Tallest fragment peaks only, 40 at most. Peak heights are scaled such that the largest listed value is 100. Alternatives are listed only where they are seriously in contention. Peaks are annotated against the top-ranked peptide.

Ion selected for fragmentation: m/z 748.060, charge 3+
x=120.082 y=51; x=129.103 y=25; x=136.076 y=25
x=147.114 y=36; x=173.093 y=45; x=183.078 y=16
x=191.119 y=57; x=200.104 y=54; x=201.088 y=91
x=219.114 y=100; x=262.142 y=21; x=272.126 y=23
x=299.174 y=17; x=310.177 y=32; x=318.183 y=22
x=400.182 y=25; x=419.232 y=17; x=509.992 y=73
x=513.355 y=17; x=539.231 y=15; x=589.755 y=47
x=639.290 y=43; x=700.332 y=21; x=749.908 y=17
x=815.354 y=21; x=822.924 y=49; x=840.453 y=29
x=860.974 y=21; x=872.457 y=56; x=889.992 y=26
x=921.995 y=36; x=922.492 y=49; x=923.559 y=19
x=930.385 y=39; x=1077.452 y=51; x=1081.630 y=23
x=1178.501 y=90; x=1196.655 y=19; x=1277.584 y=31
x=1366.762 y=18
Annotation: {"129.103": "y1-H2O+", "136.076": "imm(Y)", "147.114": "y1+", "173.093": "a2+", "183.078": "b2-H2O+", "201.088": "b2+", "272.126": "b3+", "299.174": "int. AQV", "310.177": "y2+", "400.182": "b4+", "822.924": "y15++", "840.453": "y16-CH4SO++", "872.457": "y16++", "889.992": "y17-CH4SO++", "921.995": "y17++", "922.492": "y17++ iso1", "923.559": "y8+", "1081.630": "y10+", "1196.655": "y11+", "1366.762": "y13+"}
Candidate: AEAQVVMM[+15.9949]GLDSAGKTTLLYK
Est. probability: 0.50
Other candidates: AEAQVVM[+15.9949]MGLDSAGKTTLLYK (0.50)
The fragments leave the site open.
Source protein: ADP-ribosylation factor-like protein 11 (ARL11, Q969Q4)

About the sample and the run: The origin of the sample is Homo sapiens. Enzyme used for proteolysis: trypsin. Fragmentation by HCD.